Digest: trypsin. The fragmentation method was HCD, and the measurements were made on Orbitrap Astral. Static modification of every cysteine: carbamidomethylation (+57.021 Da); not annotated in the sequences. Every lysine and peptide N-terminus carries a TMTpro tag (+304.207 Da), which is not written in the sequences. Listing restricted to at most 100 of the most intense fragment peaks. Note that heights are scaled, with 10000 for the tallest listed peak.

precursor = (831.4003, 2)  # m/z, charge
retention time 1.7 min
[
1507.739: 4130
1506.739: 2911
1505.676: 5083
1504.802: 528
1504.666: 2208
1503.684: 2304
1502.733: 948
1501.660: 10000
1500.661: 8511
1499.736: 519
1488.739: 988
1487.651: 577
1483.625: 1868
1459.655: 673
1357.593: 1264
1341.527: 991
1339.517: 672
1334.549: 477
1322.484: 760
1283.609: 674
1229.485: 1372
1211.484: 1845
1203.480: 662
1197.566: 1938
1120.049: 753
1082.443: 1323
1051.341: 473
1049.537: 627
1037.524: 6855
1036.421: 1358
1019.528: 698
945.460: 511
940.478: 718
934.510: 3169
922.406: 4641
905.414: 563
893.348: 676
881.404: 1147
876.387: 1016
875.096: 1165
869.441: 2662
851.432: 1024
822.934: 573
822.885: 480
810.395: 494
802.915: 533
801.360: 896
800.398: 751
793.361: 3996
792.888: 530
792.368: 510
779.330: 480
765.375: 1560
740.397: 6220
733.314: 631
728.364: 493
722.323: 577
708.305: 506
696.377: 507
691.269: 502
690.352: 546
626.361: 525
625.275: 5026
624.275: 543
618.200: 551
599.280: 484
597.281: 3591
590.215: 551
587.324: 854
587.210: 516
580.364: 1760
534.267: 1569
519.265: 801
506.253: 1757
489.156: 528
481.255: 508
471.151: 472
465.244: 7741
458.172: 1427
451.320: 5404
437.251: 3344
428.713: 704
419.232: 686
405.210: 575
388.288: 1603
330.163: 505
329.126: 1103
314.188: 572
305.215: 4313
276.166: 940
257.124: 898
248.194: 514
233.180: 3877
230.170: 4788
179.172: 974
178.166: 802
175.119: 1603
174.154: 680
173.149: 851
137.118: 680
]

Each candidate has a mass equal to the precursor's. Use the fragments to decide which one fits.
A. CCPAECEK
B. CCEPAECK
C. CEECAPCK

CCPAECEK, listed as A. The b and y ions that match come to 16 for A, 10 for B and 5 for C.

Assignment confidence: firm
Matched peaks: {"cleaved tag": 305.22, "CPA internal": 329.13, "a_1": 437.25, "y_1": 451.32, "CPAE internal": 458.17, "b_1": 465.24, "y_6++": 519.27, "y_2": 580.36, "PAECE internal": 587.21, "a_2": 597.28, "y_7++": 599.28, "b_2": 625.28, "b_3": 722.32, "y_3": 740.40, "a_4": 765.38, "b_4": 793.36, "prec-NH3++": 822.89, "y_4-H2O": 851.43, "y_4": 869.44, "b_5": 922.41, "y_5": 940.48, "y_6-H2O": 1019.53, "y_6": 1037.52, "b_6": 1082.44, "y_7": 1197.57, "b_7": 1211.48}